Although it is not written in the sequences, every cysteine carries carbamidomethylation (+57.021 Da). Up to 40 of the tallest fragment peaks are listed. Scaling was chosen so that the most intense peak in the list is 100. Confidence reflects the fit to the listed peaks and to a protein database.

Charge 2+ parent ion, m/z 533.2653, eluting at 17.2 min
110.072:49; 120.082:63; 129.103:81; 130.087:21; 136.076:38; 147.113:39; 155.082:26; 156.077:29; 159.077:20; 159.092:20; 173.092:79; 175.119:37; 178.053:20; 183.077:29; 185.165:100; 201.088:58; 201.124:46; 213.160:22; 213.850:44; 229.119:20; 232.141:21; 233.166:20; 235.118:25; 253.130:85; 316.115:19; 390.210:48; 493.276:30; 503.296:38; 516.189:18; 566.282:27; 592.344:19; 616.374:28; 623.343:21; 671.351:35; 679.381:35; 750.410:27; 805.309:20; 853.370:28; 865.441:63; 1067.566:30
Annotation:
147.113  y1
493.276  y4
592.344  y5
679.381  y6
750.410  y7
865.441  y8
201.088  b2
316.115  b3
129.103  y1-H2O
130.087  y1-NH3
183.077  b2-H2O
173.092  a2
120.082  immonium F
Match: AEDASVAQFK, confident, 99%
Monoisotopic mass: 1064.5138 Da
Error: +2.1 ppm
Explained intensity: 38%
Cleavages seen: 6 of 9
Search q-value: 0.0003
Source protein: Ubiquilin-4 (ubqln4, Q4G000)
Location: 42-51
Organism: Danio rerio
Cleavage: one end was not made by the enzyme
Order not shown by the fragments: A1-E2, A7-F9

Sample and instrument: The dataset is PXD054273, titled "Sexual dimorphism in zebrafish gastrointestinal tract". Derived from Danio rerio. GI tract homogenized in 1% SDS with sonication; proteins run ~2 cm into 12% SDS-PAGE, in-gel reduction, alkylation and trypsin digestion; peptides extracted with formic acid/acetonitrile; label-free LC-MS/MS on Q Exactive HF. Sample details: material: gastrointestinal tract. Enzyme used for proteolysis: trypsin. Fragmentation by HCD; spectra measured on Q Exactive HF.